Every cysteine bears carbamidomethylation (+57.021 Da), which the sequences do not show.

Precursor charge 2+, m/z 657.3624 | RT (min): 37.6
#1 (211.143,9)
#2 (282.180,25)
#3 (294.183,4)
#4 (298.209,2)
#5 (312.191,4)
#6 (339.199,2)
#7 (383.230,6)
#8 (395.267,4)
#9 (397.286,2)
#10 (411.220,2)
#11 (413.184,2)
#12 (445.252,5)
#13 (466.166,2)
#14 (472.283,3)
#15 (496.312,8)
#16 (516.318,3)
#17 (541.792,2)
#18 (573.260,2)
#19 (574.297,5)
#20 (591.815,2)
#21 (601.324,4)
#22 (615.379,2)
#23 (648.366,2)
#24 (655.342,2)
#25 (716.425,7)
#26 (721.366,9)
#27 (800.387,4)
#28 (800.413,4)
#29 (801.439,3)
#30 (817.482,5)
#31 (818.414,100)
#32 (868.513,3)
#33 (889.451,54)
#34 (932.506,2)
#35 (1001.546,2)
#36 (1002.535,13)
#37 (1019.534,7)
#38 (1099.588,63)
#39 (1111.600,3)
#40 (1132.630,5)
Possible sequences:
1. ITPLAPFEAQAR 99%
Molecular formula: C60H96N16O17
Intensity explained: 80%
Bond coverage: 7 of 11
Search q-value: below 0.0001
From protein: HD family metal-dependent phosphohydrolase (CCNA_03892, A0A0H3ICY6)
Neutral mass: 1312.710 Da
Residues whose order the peaks leave open: I1-T2, A9-R12
Matched peaks:
PL internal	211.143
PLA internal	282.180
b3-H2O	294.183
b3	312.191
TPLA internal	383.230
y4	445.252
b5	496.312
y5	574.297
y11-H2O++	591.815
PLAPFE internal	655.342
y6	721.366
y7	818.414
y8	889.451
y9	1002.535
y10	1099.588

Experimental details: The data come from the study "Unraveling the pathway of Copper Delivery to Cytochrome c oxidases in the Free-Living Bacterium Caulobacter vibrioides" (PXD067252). This sample is of Caulobacter vibrioides NA1000 origin. Experimental condition: strain: NA1000; material: whole cells. Cleaved with trypsin. The instrument was timsTOF Pro.